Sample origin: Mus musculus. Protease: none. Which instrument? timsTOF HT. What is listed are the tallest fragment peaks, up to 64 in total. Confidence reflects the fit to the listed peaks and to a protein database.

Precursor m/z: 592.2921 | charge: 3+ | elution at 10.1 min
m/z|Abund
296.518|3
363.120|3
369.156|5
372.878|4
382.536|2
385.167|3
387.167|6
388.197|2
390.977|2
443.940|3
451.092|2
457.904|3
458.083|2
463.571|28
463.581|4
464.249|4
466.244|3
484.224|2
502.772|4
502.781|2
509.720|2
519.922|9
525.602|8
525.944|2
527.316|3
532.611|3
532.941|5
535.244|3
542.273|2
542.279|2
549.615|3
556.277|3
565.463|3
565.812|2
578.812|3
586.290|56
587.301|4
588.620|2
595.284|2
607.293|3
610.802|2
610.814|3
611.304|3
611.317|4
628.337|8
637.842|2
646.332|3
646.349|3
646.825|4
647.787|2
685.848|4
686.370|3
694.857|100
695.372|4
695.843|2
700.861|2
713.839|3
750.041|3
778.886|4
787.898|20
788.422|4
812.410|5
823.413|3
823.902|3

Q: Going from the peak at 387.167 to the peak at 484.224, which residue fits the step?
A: That is a gap of 97.057, so it matches proline (P) (residue mass 97.053).

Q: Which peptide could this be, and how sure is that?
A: EAWPATDKTKREEVD
Match confidence: firm

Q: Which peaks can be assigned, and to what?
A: 369.16 = b3-H2O; 387.17 = b3; 388.20 = y6 2+; 463.57 = y12 3+; 484.22 = b4; 502.77 = y8 2+; 525.60 = y13 3+; 556.28 = b10-NH3 2+; 586.29 = parent-H2O 3+; 610.81 = y10 2+; 611.32 = y10 2+ M+1; 646.33 = y11 2+; 685.85 = y12-H2O 2+; 694.86 = y12 2+; 778.89 = y13-H2O 2+; 787.90 = y13 2+; 812.41 = b14-H2O 2+; 823.41 = y14 2+